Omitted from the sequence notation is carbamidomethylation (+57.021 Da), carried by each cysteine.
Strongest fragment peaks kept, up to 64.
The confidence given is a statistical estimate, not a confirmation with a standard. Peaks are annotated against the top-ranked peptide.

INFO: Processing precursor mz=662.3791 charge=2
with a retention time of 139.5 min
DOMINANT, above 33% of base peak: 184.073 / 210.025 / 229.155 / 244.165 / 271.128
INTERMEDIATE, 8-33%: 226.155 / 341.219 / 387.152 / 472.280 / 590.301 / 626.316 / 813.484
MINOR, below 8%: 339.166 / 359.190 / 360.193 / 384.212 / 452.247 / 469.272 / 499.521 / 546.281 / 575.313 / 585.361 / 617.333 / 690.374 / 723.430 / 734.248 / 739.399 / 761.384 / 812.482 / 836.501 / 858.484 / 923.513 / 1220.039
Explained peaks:
y2: 244.165
y3: 359.190
y4: 472.280
y5: 585.361
y7: 812.482
b2: 271.128
b3: 384.212
b5: 626.316
b6: 739.399
y2-H2O: 226.155
y6-NH3²⁺: 341.219
y8-NH3: 923.513
Matches: {"[Formyl]-ELLQNLILDPK": 0.90}
Elemental formula: C60H102N14O19
Monoisotopic mass: 1322.7446 Da
Error: -0.7 ppm
Bonds covered: 8 of 10
Source protein: Protein LEG1 homolog (LOC106607754, A0A1S3S853)
Position in protein: 331-341
Species: Salmo salar
Measured neutral mass: 1322.744 Da
Order taken from the database: E1-L2, P10-K11

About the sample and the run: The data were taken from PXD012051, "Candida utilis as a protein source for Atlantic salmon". Source organism: Salmo salar. The sample: material: blood plasma. Protein cleavage by trypsin. Instrument: Q Exactive.